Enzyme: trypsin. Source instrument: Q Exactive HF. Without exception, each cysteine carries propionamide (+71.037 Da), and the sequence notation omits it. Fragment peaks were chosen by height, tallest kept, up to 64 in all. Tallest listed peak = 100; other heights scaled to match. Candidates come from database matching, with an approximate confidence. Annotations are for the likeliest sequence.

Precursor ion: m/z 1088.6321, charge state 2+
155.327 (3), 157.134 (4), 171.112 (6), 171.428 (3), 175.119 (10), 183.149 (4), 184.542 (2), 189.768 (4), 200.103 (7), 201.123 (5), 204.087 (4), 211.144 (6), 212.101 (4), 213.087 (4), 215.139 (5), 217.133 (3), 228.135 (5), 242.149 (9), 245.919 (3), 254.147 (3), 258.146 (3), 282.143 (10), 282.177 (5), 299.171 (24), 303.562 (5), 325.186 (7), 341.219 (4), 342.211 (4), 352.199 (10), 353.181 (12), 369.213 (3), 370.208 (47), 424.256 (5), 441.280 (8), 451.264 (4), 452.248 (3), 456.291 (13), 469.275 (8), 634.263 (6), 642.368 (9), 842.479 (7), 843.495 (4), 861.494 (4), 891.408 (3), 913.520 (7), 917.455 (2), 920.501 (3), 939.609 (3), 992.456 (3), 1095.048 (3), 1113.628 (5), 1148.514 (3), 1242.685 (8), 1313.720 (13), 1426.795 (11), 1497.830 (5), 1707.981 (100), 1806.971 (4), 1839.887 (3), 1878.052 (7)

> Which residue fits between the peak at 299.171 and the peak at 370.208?
They sit 71.037 apart, and that matches alanine (A) (residue mass 71.037).

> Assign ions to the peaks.
171.112: internal-AV, 175.119: y1, 183.149: internal-PL-CO, 200.103: b2, 201.123: internal-TV, 211.144: internal-PL, 242.149: internal-AVA, 258.146: internal-VAS, 282.143: b3-NH3, 299.171: b3, 341.219: internal-AVAV, 342.211: y3-NH3, 352.199: b4-H2O, 353.181: b4-NH3, 370.208: b4, 441.280: a5, 451.264: b5-H2O, 452.248: b5-NH3, 456.291: y4, 469.275: b5, 642.368: y5, 842.479: y7, 913.520: y8, 1113.628: y10, 1242.685: y11, 1313.720: y12, 1426.795: y13, 1497.830: y14, 1707.981: y16, 1878.052: y18

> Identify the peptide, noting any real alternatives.
1. QAVAVPLALAETVASLWPALR [secure, 99%]

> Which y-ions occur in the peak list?
y1, y4, y5, y7, y8, y10, y11, y12, y13, y14, y16 and y18.